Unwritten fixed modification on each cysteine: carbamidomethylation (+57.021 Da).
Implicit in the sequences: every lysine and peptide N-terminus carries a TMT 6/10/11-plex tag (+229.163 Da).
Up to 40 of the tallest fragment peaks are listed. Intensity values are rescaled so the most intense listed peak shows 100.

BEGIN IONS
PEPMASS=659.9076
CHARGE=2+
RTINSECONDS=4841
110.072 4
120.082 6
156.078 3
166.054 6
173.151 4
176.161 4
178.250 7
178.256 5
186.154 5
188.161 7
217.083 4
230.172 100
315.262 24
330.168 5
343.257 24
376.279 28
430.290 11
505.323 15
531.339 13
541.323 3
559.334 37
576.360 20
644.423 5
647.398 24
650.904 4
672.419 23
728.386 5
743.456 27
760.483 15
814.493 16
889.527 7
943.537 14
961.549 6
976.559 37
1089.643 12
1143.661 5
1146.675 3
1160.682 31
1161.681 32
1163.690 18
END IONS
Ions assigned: y1 (376.279), y2 (505.323), y3 (576.360), y4 (647.398), y5 (760.483), y6 (889.527), b2 (430.290), b3 (559.334), b4 (672.419), b5 (743.456), b6 (814.493), b7 (943.537), b3-H2O (541.323), a3 (531.339), a4 (644.423), p-H2O^2 (650.904), tag ion (230.172)
Putative peptide: SIELAAEK
Reliability: about even
Competing matches: SIELAEAK (less likely); ISELAEAK (less likely)
Two adjacent residues could be the other way round.

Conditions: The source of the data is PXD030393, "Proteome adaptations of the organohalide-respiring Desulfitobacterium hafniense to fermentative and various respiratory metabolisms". Organism(s): Desulfitobacterium hafniense DCB-2. Desulfitobacterium hafniense strain DCB-2 was grown in six conditions (pyruvate fermentation and five respiratory combinations of electron donors: pyruvate, lactate, H2; and acceptors: fumarate, the organohalide 3-chloro-4-hydroxyphenylacetate) to identify proteins linked to each energy metabolism. Triplicate cultures (18 samples) were split over two TMT10plex sets with a pooled bridge channel, each set fractionated into 12 OFF-Gel fractions. Conditions of this sample: strain: DCB-2; material: cells; extract: OFF-Gel peptide fraction; fraction: 02. Digestion: trypsin. For these measurements the instrument was Orbitrap Fusion Lumos and fragmentation was done by HCD.